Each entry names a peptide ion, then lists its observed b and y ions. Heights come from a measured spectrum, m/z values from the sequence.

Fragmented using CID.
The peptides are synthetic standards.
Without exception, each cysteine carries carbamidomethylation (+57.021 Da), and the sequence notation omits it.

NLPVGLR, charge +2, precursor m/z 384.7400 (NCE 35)
175.119;3 (y1)
228.134;401 (b2)
271.176;186 (y5^2)
288.203;2 (y2)
325.187;5 (b3)
327.719;11 (y6^2)
345.224;10 (y3)
424.255;5 (b4)
444.293;5 (y4)
481.277;1 (b5)
541.346;999 (y5)
594.361;3 (b6)
654.430;1 (y6)

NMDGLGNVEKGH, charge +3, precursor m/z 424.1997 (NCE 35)
156.077;3 (y1)
171.100;9 (y3^2)
213.098;5 (y2)
246.091;102 (b2)
285.156;8 (y5^2)
341.193;8 (y3)
342.177;6 (y6^2)
361.118;14 (b3)
370.688;93 (y7^2)
418.139;51 (b4)
427.230;1 (y8^2)
455.741;177 (y9^2)
470.236;9 (y4)
513.254;999 (y10^2)
529.750;4 (b10^2)
531.223;7 (b5)
558.261;4 (b11^2)
569.304;15 (y5)
578.774;94 (y11^2)
588.245;3 (b6)
683.347;4 (y6)
702.288;4 (b7)
740.369;2 (y7)
801.356;1 (b8)
853.453;1 (y8)
930.399;1 (b9)

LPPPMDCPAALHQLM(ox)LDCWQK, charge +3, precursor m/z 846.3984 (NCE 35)
275.171;2 (y2)
308.197;7 (b3)
311.144;2 (y4^2)
425.200;4 (y6^2)
461.251;6 (y3)
498.717;7 (y7^2)
536.290;2 (b5)
555.260;6 (y8^2)
619.289;7 (y9^2)
621.281;36 (y4)
651.317;23 (b6)
687.818;19 (y10^2)
714.842;27 (b13^2)
736.308;16 (y5)
744.360;37 (y11^2)
771.384;48 (b14^2)
811.348;26 (b7)
815.397;28 (y13^2)
849.392;6 (y6)
863.924;13 (y14^2)
901.444;9 (b16^2)
943.939;95 (y15^2)
958.957;18 (b17^2)
979.438;5 (b9)
996.428;14 (y7)
1001.453;16 (y16^2)
1038.972;15 (b18^2)
1050.475;7 (b10)
1066.973;28 (y17^2)
1109.512;26 (y8)
1115.499;117 (y18^2)
1132.012;104 (b19^2)
1164.026;999 (y19^2)
1196.041;12 (b20^2)
1212.552;6 (y20^2)
1237.570;17 (y9)
1300.618;10 (b12)
1374.629;5 (y10)
1428.676;2 (b13)
1487.713;2 (y11)
1558.750;2 (y12)
1688.796;1 (b15)
1726.840;1 (y14)
1886.871;7 (y15)

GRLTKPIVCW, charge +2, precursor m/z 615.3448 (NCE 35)
205.097;22 (y1)
214.130;34 (b2)
327.208;27 (b6^2)
327.214;27 (b3)
365.128;516 (y2)
428.262;113 (b4)
433.285;85 (b8^2)
452.241;9 (y7^2)
464.196;262 (y3)
513.300;633 (b9^2)
556.357;490 (b5)
577.280;14 (y4)
586.834;36 (y9^2)
653.409;22 (b6)
674.333;319 (y5)
766.493;453 (b7)
802.428;38 (y6)
865.562;999 (b8)
903.476;24 (y7)
1016.560;43 (y8)
1025.592;23 (b9)

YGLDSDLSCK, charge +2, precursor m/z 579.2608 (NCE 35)
221.092;237 (b2)
307.143;61 (y2)
334.176;129 (b3)
355.163;3 (y6^2)
394.175;280 (y3)
412.676;4 (y7^2)
449.203;372 (b4)
469.218;168 (y8^2)
497.729;20 (y9^2)
507.260;205 (y4)
536.235;60 (b5)
622.286;198 (y5)
651.262;98 (b6)
709.319;659 (y6)
764.346;98 (b7)
824.345;999 (y7)
851.378;38 (b8)
937.430;401 (y8)
994.451;310 (y9)
1011.409;40 (b9)

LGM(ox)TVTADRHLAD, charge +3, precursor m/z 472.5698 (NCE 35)
134.045;6 (y1)
171.113;58 (b2)
205.082;39 (y2)
228.116;12 (y4^2)
306.167;54 (y5^2)
318.148;31 (b3)
318.166;31 (y3)
363.680;7 (y6^2)
399.199;41 (y7^2)
419.196;74 (b4)
449.723;61 (y8^2)
455.225;84 (y4)
481.242;4 (b9^2)
499.257;64 (y9^2)
518.264;14 (b5)
549.772;548 (b10^2)
549.781;548 (y10^2)
606.314;151 (b11^2)
611.326;35 (y5)
623.298;612 (y11^2)
641.832;45 (b12^2)
651.809;999 (y12^2)
690.349;2 (b7)
726.353;21 (y6)
797.390;21 (y7)
805.376;9 (b8)
898.438;29 (y8)
961.477;2 (b9)
997.506;5 (y9)
1098.536;3 (b10)
1098.554;3 (y10)

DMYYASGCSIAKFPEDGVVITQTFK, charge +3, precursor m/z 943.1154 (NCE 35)
294.181;16 (y2)
369.213;4 (y6^2)
395.229;45 (y3)
410.138;54 (b3)
418.747;5 (y7^2)
468.282;18 (y8^2)
523.287;97 (y4)
554.306;11 (y10^2)
573.201;47 (b4)
624.335;284 (y5)
644.238;96 (b5)
667.354;514 (y12^2)
674.289;86 (b12^2)
731.271;64 (b6)
737.419;407 (y6)
740.888;240 (y13^2)
747.823;101 (b13^2)
788.292;52 (b7)
796.350;63 (b14^2)
804.935;396 (y14^2)
836.488;999 (y7)
840.454;215 (y15^2)
896.996;55 (y16^2)
918.384;195 (b16^2)
935.556;65 (y8)
946.895;28 (b17^2)
948.323;21 (b8)
992.578;192 (y9)
996.429;400 (b18^2)
1020.527;65 (y18^2)
1035.355;18 (b9)
1045.964;350 (b19^2)
1049.038;211 (y19^2)
1092.554;330 (y20^2)
1102.506;333 (b20^2)
1107.604;116 (y10)
1128.073;328 (y21^2)
1148.439;83 (b10)
1153.029;263 (b21^2)
1209.604;321 (y22^2)
1217.059;44 (b22^2)
1219.476;186 (b11)
1236.647;81 (y11)
1267.583;151 (b23^2)
1291.136;51 (y23^2)
1333.700;389 (y12)
1341.117;53 (b24^2)
1347.571;148 (b12)
1480.768;73 (y13)
1494.639;278 (b13)
1591.692;5 (b14)
1608.863;6 (y14)
1679.900;6 (y15)
1720.734;7 (b15)
1792.984;10 (y16)
1835.761;2 (b16)
1880.016;2 (y17)
1892.783;3 (b17)
1991.851;1 (b18)

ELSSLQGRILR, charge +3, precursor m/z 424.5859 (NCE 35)
175.119;7 (y1)
201.147;3 (y3^2)
243.134;15 (b2)
279.198;9 (y4^2)
288.203;14 (y2)
307.708;240 (y5^2)
330.166;3 (b3)
371.738;999 (y6^2)
401.287;21 (y3)
417.198;3 (b4)
428.280;80 (y7^2)
436.235;1 (b8^2)
471.796;242 (y8^2)
492.777;5 (b9^2)
515.312;258 (y9^2)
530.282;25 (b5)
557.388;4 (y4)
571.854;11 (y10^2)
614.410;1 (y5)
658.341;1 (b6)
715.362;1 (b7)
742.468;1 (y6)
855.552;1 (y7)
984.547;1 (b9)